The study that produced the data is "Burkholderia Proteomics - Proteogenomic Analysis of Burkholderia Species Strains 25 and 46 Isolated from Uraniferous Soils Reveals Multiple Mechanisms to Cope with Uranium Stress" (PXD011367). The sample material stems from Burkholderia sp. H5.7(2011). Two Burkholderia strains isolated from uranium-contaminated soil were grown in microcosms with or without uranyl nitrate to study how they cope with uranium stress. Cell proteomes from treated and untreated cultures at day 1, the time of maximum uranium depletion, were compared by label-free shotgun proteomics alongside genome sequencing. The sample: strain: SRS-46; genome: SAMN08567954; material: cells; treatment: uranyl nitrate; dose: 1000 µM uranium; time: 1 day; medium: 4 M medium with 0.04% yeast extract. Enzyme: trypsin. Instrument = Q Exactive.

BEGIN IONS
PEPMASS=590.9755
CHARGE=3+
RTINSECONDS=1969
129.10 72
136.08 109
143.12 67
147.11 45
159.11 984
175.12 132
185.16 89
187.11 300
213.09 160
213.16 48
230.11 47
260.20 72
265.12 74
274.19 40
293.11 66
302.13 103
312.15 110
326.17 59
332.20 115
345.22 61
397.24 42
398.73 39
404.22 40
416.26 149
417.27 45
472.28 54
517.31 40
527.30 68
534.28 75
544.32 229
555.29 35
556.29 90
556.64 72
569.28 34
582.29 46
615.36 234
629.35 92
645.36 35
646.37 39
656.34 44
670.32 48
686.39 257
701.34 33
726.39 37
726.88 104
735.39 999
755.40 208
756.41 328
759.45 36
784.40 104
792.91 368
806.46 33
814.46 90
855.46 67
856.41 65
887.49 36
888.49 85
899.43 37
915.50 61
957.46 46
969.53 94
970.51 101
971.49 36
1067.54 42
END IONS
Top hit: SVDPERSVSQAAQAAVR 99%
PTMs: none
Elemental formula: C72H123N25O27
Calculated mass: 1769.9020 Da
Cleavages seen: 10 of 16
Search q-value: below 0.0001
Annotated peaks: {"175.12": "y1", "274.19": "y2", "345.22": "y3", "416.26": "y4", "544.32": "y5", "615.36": "y6", "686.39": "y7", "814.46": "y8", "735.39": "y14 2+", "792.91": "y15 2+", "187.11": "b2", "302.13": "b3", "957.46": "b9", "527.30": "y5-NH3", "726.39": "y14-H2O 2+", "726.88": "y14-NH3 2+", "784.40": "y15-NH3 2+", "159.11": "a2", "213.09": "int DP", "312.15": "int VDP"}